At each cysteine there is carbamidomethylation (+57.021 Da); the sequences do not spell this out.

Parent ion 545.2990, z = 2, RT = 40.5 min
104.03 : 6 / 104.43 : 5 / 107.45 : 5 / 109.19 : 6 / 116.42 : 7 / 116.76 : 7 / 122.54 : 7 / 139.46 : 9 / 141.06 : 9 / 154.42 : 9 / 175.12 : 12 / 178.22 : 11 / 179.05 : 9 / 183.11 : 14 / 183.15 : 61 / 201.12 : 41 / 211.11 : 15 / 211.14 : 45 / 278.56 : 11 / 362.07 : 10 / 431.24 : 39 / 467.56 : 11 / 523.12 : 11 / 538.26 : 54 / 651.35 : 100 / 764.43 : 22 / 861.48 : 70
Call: EVPIIFTDR (prob. 0.99)
Theoretical neutral mass: 1088.5866 Da
Backbone bonds with an ion: 5 of 8
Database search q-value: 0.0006
Protein's organism: Flavobacterium johnsoniae
Order not fixed by the main ion series: E1-V2, F6-D8
Peak identities:
m/z 175.12: y1
m/z 538.26: y4
m/z 651.35: y5
m/z 764.43: y6
m/z 861.48: y7
m/z 431.24: y7^2
m/z 211.11: b2-18
m/z 201.12: a2
m/z 183.15: PI-28 internal
m/z 211.14: PI internal

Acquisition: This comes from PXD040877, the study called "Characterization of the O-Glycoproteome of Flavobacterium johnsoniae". Sample source (organism): Flavobacterium johnsoniae UW101. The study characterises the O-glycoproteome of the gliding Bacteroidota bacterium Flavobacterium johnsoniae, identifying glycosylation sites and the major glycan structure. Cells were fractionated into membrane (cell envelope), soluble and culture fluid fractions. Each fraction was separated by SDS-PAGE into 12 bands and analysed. Digestion enzyme: trypsin. The spectra were recorded on Orbitrap Fusion Lumos.